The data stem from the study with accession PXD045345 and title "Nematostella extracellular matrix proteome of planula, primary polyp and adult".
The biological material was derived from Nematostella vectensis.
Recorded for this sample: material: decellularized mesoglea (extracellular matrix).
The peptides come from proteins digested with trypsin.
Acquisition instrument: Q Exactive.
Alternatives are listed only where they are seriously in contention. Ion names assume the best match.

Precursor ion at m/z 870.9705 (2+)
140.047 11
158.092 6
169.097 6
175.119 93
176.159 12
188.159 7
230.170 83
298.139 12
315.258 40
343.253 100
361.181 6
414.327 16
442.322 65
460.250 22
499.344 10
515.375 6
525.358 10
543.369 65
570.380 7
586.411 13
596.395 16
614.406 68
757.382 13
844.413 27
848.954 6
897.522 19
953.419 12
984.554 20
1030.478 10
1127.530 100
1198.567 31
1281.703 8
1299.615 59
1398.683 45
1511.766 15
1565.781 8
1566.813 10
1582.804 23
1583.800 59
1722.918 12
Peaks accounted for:
y1 +R: 175.119
y3 +AD: 361.181
y4 +V: 460.250
y7 +PAE: 757.382
y8 +S: 844.413
y10 +GE: 1030.478
y11 +P: 1127.530
y12 +A: 1198.567
y13 +T: 1299.615
y14 +V: 1398.683
b1 +[TMT6plex]-L: 343.253
b2 +V: 442.322
b3 +T: 543.369
b4 +A: 614.406
b7 +PGE: 897.522
b8 +S: 984.554
b14: 1566.813
y1-NH3: 158.092
b3-H2O: 525.358
b4-H2O: 596.395
a1: 315.258
a2: 414.327
a3: 515.375
a4: 586.411
internal-AP: 169.097
internal-PAE: 298.139
tag ion: 230.170
Top hit: [TMT6plex]-LVTAPGESPAEVADR
ID confidence: almost certain, 99%
Monoisotopic mass: 1739.9257 Da
Mass error: +0.4 ppm
Explained intensity: 84%
Taxon: Nematostella vectensis